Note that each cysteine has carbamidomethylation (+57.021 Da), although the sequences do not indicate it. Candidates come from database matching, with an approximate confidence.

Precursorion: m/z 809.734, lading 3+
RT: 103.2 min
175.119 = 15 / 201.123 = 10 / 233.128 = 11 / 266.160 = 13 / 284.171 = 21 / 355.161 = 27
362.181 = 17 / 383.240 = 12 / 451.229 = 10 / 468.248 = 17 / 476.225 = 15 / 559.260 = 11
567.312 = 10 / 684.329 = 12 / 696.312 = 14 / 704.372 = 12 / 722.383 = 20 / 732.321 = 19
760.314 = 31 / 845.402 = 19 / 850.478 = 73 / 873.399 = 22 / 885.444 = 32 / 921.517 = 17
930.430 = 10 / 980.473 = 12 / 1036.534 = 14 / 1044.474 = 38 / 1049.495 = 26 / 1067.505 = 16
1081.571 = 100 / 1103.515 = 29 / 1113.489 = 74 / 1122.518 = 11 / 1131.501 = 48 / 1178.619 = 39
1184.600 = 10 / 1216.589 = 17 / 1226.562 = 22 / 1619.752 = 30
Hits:
1. [Gln->pyro-Glu]-QIHNM[Oxidation]HIGNSLFDAPGAEIVHK (confident)
PTMs: cyclisation to pyroglutamate on the N-terminus and oxidation on M5; Formula: C107H163N31O32S; Calculated monoisotopic mass: 2426.1801 Da; Order not shown by the fragments: Q1-H3, M5-H6, L11-F12, P15-I19, H21-K22
Peaks accounted for:
175.119 = 15 ? / 201.123 = 10 SL internal / 233.128 = 11 ? / 266.160 = 13 y_2-H2O+ / 284.171 = 21 y_2+ / 355.161 = 27 PGAE internal
362.181 = 17 b_3+ / 383.240 = 12 y_3+ / 451.229 = 10 ? / 468.248 = 17 PGAEI internal / 476.225 = 15 b_4+ / 559.260 = 11 b_5-CH4SO+
567.312 = 10 PGAEIV internal / 684.329 = 12 ? / 696.312 = 14 ? / 704.372 = 12 ? / 722.383 = 20 ? / 732.321 = 19 a_6+
760.314 = 31 b_6+ / 845.402 = 19 a_7+ / 850.478 = 73 y_8+ / 873.399 = 22 b_7+ / 885.444 = 32 ? / 921.517 = 17 y_9+
930.430 = 10 b_8+ / 980.473 = 12 b_9-CH4SO+ / 1036.534 = 14 y_10+ / 1044.474 = 38 b_9+ / 1049.495 = 26 ? / 1067.505 = 16 b_10-CH4SO+
1081.571 = 100 ? / 1103.515 = 29 ? / 1113.489 = 74 b_10-H2O+ / 1122.518 = 11 ? / 1131.501 = 48 b_10+ / 1178.619 = 39 ?
1184.600 = 10 ? / 1216.589 = 17 ? / 1226.562 = 22 b_11-H2O+ / 1619.752 = 30 ?

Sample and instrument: Biological source: Schistosoma mansoni. Conditions of this sample: material: male posterior third (back end); time: adult, 45 days after mouse infection; sex: male. Enzyme: trypsin.